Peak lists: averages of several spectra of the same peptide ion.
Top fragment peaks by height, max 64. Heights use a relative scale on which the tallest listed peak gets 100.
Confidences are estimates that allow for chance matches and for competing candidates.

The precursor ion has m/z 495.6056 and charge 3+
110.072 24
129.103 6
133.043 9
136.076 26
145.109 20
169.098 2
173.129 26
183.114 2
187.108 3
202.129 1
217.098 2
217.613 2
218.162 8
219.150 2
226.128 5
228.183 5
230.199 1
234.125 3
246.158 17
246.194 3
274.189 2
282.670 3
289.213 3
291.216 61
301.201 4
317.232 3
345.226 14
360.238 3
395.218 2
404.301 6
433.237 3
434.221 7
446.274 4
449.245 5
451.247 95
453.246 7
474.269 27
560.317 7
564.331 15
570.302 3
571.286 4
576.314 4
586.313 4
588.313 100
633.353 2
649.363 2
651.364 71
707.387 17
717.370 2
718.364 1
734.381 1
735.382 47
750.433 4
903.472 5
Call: (itraq4)-TVENFVSIC(cam)K(itraq4)
Match probability: 99%
PTMs: an iTRAQ 4-plex tag on the N-terminus, carbamidomethylation on C9 and an iTRAQ 4-plex tag on K10
Elemental formula: C60[13C]6H109N15[15N]2O19S
Theoretical neutral mass: 1483.7948 Da
Explained intensity: 80%
Order not shown by the fragments: none
Peaks accounted for:
291.216  y1
451.247  y2
226.128  y2 2+
564.331  y3
282.670  y3 2+
651.364  y4
750.433  y5
246.158  b1
345.226  b2
474.269  b3
588.313  b4
735.382  b5
274.189  y1-NH3
433.237  y2-H2O
434.221  y2-NH3
217.613  y2-NH3 2+
633.353  y4-H2O
570.302  b4-H2O
571.286  b4-NH3
717.370  b5-H2O
903.472  b7-H2O
218.162  a1
317.232  a2
446.274  a3
560.317  a4
707.387  a5
169.098  int VS-H2O
187.108  int VS
133.043  C(cam) immonium
145.109  intact tag
718.364  b5-H2O iso1

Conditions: In terms of species, the sample is from Plasmodium falciparum. Fragmentation method: HCD.